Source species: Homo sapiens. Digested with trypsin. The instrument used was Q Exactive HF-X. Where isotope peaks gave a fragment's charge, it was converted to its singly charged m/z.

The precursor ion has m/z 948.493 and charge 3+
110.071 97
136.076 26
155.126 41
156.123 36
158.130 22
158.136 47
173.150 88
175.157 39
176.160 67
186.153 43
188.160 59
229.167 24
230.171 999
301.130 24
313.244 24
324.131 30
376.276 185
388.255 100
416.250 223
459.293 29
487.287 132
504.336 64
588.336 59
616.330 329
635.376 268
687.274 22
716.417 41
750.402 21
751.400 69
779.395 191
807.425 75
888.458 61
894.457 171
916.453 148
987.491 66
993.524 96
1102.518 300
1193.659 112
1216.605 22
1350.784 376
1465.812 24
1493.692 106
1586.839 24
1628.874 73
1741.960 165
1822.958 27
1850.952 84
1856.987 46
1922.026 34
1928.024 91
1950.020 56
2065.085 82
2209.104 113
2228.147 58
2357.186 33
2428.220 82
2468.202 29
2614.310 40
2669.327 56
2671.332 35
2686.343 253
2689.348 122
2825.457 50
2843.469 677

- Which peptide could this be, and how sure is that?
  * (tmt)-WAEYHADIYDK(tmt)VSGDMQK(tmt): 99%

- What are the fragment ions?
  Imm-H 110.071
Imm-Y 136.076
whole tag 230.171
int. YH 301.130
int. HAD 324.131
y1 376.276
a1 388.255
b1 416.250
a2 459.293
b2 487.287
y2 504.336
a3 588.336
b3 616.330
y3 635.376
y4 750.402
a4 751.400
b4 779.395
y5 807.425
a5 888.458
y6 894.457
b5 916.453
b6 987.491
y7 993.524
b7 1102.518
y8 1350.784
y9 1465.812
b10 1493.692
y10 1628.874
y11 1741.960
a11 1822.958
b11 1850.952
y12 1856.987
a12 1922.026
y13 1928.024
b12 1950.020
y14 2065.085
b15 2209.104
y15 2228.147
y16 2357.186
y17 2428.220
b17 2468.202
parent 2843.469